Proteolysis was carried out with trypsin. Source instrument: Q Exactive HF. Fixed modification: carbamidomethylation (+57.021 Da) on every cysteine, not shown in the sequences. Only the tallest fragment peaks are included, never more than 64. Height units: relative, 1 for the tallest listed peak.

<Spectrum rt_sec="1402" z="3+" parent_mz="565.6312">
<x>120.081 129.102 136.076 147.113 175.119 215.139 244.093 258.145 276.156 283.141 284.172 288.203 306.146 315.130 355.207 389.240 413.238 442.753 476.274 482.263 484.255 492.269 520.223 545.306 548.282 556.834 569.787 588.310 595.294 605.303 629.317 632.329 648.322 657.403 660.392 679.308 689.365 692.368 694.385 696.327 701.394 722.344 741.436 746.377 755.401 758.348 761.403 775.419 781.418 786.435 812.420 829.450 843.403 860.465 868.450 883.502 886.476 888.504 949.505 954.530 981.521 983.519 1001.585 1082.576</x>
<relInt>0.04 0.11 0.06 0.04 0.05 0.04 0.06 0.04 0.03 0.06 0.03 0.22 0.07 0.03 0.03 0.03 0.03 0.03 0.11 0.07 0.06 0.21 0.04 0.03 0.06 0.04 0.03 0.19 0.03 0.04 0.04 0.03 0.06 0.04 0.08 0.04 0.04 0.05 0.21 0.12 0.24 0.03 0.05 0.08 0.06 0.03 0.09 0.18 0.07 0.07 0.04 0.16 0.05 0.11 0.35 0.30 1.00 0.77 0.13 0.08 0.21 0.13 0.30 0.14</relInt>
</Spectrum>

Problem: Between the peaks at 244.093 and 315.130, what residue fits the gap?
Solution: The observed gap, 71.037, agrees with the residue mass of alanine (A), 71.037.

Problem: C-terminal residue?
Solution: That is lysine (K).

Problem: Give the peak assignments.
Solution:
868.45: y8
694.39: y6
981.52: y9
1082.58: y10
696.33: b7-H2O
129.10: y1-H2O
781.42: y7
482.26: y9-H2O^2
484.26: y4
244.09: b2
147.11: y1
284.17: y2
315.13: b3
355.21: y3

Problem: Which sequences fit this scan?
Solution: {"DQAANLTISSPLEAHK": "99%"}

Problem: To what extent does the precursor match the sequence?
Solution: With a calculated m/z of 565.6284, the error comes to +4.9 ppm.